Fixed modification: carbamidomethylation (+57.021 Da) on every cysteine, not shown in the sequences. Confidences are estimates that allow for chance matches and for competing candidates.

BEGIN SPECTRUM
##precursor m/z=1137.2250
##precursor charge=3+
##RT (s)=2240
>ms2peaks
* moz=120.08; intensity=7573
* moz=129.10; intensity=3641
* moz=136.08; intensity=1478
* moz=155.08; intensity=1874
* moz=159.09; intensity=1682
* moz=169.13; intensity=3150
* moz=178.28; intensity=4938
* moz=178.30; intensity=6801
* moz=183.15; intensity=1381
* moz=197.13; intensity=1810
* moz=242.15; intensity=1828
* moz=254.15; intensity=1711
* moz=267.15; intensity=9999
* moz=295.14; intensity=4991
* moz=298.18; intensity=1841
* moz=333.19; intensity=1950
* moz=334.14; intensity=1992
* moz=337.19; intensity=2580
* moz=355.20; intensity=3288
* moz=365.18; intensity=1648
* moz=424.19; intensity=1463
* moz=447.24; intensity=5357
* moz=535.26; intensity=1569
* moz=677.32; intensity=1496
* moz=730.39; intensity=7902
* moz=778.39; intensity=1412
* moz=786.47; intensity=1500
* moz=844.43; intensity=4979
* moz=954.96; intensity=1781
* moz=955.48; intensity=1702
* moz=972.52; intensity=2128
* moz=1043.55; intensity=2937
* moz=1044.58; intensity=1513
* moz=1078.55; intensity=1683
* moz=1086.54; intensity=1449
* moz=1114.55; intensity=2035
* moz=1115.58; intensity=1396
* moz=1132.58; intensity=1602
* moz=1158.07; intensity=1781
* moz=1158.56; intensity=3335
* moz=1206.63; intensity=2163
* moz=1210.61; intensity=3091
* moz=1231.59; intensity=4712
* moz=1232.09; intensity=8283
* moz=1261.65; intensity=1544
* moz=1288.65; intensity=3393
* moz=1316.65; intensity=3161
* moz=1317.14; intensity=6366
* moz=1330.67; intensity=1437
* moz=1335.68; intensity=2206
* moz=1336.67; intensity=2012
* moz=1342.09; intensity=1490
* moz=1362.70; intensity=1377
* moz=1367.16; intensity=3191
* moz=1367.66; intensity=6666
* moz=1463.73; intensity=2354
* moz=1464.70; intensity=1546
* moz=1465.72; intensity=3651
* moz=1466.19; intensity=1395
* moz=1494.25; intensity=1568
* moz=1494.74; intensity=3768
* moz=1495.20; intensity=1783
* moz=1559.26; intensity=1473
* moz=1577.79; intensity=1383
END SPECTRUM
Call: FFEGPVTGIFSGYVNSMLQEYAKNPSVNWK (prob. 99%)
Mods: none; Calculated monoisotopic mass: 3408.6489 Da; Matched intensity: 66%; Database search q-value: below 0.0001; Protein match: Exportin-2 (Cse1l, Q9ERK4); Protein positions: 396-425; Order taken from the database: G4-V6, G8-I9, G12-V14, N15-L18, P25-V27, W29-K30
Peaks accounted for:
y2: 333.19
y3: 447.24
y6: 730.39
y7: 844.43
y8: 972.52
y9: 1043.55
y10: 1206.63
y11: 1335.68
y12: 1463.73
y16++: 954.96
y19++: 1114.55
y20++: 1158.07
y21++: 1231.59
y23++: 1316.65
y24++: 1367.16
b2: 295.14
b3: 424.19
b6: 677.32
b7: 778.39
y1-H2O: 129.10
y8-NH3: 955.48
a2: 267.15
int(GP): 155.08
int(PV-CO): 169.13
int(PV): 197.13
int(LQ): 242.15
int(GPV): 254.15
int(PVT): 298.18
int(FEG): 334.14
int(GPVT): 355.20
immonium F: 120.08
immonium Y: 136.08
immonium W: 159.09
y21++ isotope: 1232.09
y23++ isotope: 1317.14
y24++ isotope: 1367.66

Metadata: The sample was sourced from Mus musculus. The sample: material: chromatoid body from testis; genotype: control (Smg6 floxed, Ngn3-Cre negative); extract: DDX4 immunoprecipitation (chromatoid body isolation). The protease here was trypsin. MS2 spectra: HCD, acquired on LTQ Orbitrap Elite.